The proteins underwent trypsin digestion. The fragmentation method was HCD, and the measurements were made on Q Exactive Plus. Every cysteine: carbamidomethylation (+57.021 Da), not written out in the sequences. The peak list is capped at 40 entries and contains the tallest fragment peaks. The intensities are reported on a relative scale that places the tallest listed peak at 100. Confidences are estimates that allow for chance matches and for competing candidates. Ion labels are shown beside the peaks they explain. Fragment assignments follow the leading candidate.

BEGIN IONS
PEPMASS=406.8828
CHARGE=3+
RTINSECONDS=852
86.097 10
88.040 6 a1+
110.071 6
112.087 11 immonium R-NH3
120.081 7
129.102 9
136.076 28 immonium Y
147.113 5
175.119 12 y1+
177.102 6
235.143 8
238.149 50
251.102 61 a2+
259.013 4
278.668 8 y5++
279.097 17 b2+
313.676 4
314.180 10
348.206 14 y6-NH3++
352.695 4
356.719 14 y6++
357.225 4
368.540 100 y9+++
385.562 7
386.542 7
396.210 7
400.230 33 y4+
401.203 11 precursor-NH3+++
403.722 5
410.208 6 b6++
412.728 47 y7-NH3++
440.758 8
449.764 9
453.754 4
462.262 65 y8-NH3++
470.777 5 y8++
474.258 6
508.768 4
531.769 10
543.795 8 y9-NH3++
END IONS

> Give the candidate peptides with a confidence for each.
1. DYVERRPGAR | 99%